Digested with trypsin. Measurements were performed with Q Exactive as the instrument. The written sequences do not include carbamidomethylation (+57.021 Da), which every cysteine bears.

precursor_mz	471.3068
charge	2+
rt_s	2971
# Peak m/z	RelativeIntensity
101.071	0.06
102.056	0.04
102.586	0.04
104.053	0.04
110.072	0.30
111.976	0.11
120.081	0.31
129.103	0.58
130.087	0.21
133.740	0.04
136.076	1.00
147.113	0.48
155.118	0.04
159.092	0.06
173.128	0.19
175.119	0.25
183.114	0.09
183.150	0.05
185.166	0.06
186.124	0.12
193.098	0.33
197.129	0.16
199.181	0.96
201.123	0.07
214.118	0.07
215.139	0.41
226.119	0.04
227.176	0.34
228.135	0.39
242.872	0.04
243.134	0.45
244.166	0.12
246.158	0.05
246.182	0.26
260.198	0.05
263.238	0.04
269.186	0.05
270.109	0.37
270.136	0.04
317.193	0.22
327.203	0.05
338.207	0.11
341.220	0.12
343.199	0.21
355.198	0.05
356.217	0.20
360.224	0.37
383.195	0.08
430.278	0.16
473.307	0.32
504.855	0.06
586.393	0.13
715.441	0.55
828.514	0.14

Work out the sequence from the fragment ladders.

The uncharged mass of the precursor at m/z 471.3068 (2+) is 940.599 Da.

The y series is read from the C-terminus and starts from water plus a proton (19.018):
y1 147.113: +128.095 = K
y2 246.182: +99.069 = V
y3 360.224: +114.042 = N
y4 473.307: +113.083 = L/I
y5 586.393: +113.086 = L/I
y6 715.441: +129.048 = E
y7 828.514: +113.073 = L/I
Intact peptide (MH+) less the final y ion: 113.09 = L/I

b series from the N-terminal end, starting value H+ (1.007):
b2 227.176: +226.169 = perhaps L/I + L/I
b3 356.217: +129.041 = E

The matched peptide is ILEILNVK, calculated mass 940.596 Da. The ladders do not distinguish L from I.

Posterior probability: 99%
Labelled peaks:
mz,ion
147.113,y1 +K
246.182,y2 +V
360.224,y3 +N
473.307,y4 +L
586.393,y5 +I
715.441,y6 +E
828.514,y7 +L
227.176,b2 +IL
356.217,b3 +E
129.103,y1-H2O
130.087,y1-NH3
343.199,y3-NH3
338.207,b3-H2O
199.181,a2
327.203,internal LNV
341.220,internal ILN
102.056,imm E